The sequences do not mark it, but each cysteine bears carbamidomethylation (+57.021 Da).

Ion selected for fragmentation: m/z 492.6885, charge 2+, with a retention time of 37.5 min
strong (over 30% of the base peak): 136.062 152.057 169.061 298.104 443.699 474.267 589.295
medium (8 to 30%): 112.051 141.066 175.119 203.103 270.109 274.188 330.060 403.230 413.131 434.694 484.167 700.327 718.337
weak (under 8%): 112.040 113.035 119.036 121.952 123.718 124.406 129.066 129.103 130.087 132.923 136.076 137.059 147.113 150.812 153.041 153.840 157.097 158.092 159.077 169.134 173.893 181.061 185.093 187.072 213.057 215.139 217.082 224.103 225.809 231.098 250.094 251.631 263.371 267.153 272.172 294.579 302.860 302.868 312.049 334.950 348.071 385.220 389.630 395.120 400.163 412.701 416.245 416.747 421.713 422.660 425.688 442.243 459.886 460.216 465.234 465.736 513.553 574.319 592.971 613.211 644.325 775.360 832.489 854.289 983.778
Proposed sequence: [Acetyl]-S[Phospho]GEDAEVR
Conf.: 99%
Mods: acetylation on the N-terminus and phosphorylation on S1
Chemical formula: C35H58N11O20P
Mass error: +2.8 ppm
Cleavages seen: 7 of 7
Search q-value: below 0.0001
Residues whose order the peaks leave open: none
Fragment matches: 175.119 = y1, 274.188 = y2, 403.230 = y3, 474.267 = y4, 589.295 = y5, 718.337 = y6, 775.360 = y7, 158.092 = y1-NH3, 385.220 = y3-H2O, 700.327 = y6-H2O, 169.061 = b2-H3PO4, 298.104 = b3-H3PO4, 413.131 = b4-H3PO4, 613.211 = b6-H3PO4, 443.699 = precursor-H3PO4 2+, 159.077 = int. GE-CO, 187.072 = int. GE

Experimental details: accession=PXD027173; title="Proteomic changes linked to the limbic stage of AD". Derived from Homo sapiens. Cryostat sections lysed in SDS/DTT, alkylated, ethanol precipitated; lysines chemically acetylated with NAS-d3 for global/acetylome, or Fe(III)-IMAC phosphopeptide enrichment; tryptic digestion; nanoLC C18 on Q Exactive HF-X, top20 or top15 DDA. Enzyme: trypsin. For these spectra the fragmentation method was HCD.